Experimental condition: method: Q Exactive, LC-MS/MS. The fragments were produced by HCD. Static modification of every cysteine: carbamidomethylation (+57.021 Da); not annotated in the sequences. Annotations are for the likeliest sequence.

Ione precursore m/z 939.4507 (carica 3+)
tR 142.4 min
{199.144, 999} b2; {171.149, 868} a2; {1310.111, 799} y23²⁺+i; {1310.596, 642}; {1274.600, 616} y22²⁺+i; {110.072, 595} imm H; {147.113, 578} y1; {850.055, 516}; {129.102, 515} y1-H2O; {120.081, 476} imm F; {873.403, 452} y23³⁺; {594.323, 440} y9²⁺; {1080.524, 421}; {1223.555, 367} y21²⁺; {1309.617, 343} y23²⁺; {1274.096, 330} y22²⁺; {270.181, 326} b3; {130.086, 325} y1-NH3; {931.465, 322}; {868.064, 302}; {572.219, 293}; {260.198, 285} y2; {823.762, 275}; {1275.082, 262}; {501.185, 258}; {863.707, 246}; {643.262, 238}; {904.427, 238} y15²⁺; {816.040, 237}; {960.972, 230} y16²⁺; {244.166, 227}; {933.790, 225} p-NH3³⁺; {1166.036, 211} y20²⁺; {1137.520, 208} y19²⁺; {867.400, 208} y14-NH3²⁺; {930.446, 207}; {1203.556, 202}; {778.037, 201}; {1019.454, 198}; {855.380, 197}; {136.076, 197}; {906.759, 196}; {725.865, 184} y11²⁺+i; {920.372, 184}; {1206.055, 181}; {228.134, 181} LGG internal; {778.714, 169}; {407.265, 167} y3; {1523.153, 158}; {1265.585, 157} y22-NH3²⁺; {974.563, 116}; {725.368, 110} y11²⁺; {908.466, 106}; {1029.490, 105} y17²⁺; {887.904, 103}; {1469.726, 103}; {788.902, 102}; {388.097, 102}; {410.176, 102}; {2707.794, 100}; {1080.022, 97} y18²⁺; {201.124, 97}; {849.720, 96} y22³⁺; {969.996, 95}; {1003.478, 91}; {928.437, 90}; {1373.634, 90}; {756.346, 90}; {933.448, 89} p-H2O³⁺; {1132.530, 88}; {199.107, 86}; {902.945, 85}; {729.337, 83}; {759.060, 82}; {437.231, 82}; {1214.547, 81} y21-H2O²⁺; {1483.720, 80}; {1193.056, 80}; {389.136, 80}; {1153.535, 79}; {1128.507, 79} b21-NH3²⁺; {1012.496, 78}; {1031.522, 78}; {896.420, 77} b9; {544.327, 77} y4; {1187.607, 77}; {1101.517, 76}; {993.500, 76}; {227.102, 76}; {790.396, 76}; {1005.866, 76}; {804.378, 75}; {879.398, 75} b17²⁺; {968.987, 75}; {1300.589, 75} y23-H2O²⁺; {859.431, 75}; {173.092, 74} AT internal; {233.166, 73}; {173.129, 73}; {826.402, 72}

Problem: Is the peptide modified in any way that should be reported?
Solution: Yes (deamidation on N5).

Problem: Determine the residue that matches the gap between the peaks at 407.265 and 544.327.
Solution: The peaks are 137.062 apart, matching histidine (H) with residue mass 137.059.

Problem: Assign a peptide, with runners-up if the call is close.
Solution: VVATN(deam)GDTHLGGEDFDQRVMEHFIK (prob. 99%)